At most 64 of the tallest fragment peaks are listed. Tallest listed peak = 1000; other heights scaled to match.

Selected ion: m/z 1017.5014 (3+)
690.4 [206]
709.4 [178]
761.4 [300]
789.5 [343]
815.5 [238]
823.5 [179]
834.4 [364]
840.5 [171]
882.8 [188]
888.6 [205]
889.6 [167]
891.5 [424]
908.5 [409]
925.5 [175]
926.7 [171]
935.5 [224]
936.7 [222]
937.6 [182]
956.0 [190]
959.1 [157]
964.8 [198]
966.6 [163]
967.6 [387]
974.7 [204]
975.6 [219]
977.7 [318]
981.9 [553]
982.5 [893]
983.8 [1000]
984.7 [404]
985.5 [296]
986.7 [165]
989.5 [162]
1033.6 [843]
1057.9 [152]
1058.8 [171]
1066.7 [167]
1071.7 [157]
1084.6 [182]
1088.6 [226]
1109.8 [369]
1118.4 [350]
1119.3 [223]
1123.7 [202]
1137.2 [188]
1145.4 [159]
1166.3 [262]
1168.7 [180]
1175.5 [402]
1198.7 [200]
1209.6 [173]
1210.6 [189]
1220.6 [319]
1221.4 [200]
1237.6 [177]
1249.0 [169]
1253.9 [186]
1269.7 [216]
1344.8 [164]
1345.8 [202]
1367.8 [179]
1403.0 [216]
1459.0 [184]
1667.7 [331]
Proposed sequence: ADTLDDAIGIVNANPYGNGTAVFTTNGAAAR
Confidence in the match: strong
Elemental formula: C130H204N38O47
Error: +2.7 ppm
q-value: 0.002
Precursor neutral mass: 3049.482 Da
Ions assigned:
690.4 [206] [n/a]
709.4 [178] [n/a]
761.4 [300] [y8]
789.5 [343] [n/a]
815.5 [238] [b8]
823.5 [179] [n/a]
834.4 [364] [y17 2+]
840.5 [171] [n/a]
882.8 [188] [n/a]
888.6 [205] [n/a]
889.6 [167] [n/a]
891.5 [424] [y18 2+]
908.5 [409] [y9]
925.5 [175] [n/a]
926.7 [171] [n/a]
935.5 [224] [n/a]
936.7 [222] [n/a]
937.6 [182] [n/a]
956.0 [190] [n/a]
959.1 [157] [n/a]
964.8 [198] [n/a]
966.6 [163] [n/a]
967.6 [387] [n/a]
974.7 [204] [n/a]
975.6 [219] [n/a]
977.7 [318] [n/a]
981.9 [553] [n/a]
982.5 [893] [n/a]
983.8 [1000] [y20 2+]
984.7 [404] [n/a]
985.5 [296] [n/a]
986.7 [165] [n/a]
989.5 [162] [n/a]
1033.6 [843] [y21 2+]
1057.9 [152] [n/a]
1058.8 [171] [n/a]
1066.7 [167] [n/a]
1071.7 [157] [n/a]
1084.6 [182] [b11]
1088.6 [226] [n/a]
1109.8 [369] [n/a]
1118.4 [350] [y23 2+]
1119.3 [223] [n/a]
1123.7 [202] [n/a]
1137.2 [188] [n/a]
1145.4 [159] [n/a]
1166.3 [262] [y24-H2O 2+]
1168.7 [180] [n/a]
1175.5 [402] [y24 2+]
1198.7 [200] [b12]
1209.6 [173] [n/a]
1210.6 [189] [y25 2+]
1220.6 [319] [n/a]
1221.4 [200] [n/a]
1237.6 [177] [b25-H2O 2+]
1249.0 [169] [n/a]
1253.9 [186] [n/a]
1269.7 [216] [b13]
1344.8 [164] [n/a]
1345.8 [202] [n/a]
1367.8 [179] [b28 2+]
1403.0 [216] [n/a]
1459.0 [184] [n/a]
1667.7 [331] [y17]

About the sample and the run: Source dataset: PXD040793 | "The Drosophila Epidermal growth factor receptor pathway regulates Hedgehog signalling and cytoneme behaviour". Sampled organism(s): Drosophila melanogaster. Experimental condition: material: whole larvae; genotype: act-Gal4, Gal80ts > UAS-Ihog-RFP; treatment: RFP-Trap pull-down of Ihog-RFP; time: 18 h transgene expression; extract: RFP-Trap immunoprecipitate. Digest: trypsin. Spectra were acquired by CID fragmentation; the instrument was LTQ Orbitrap Velos. Low-resolution MS/MS; allow 0.5 m/z on fragment masses.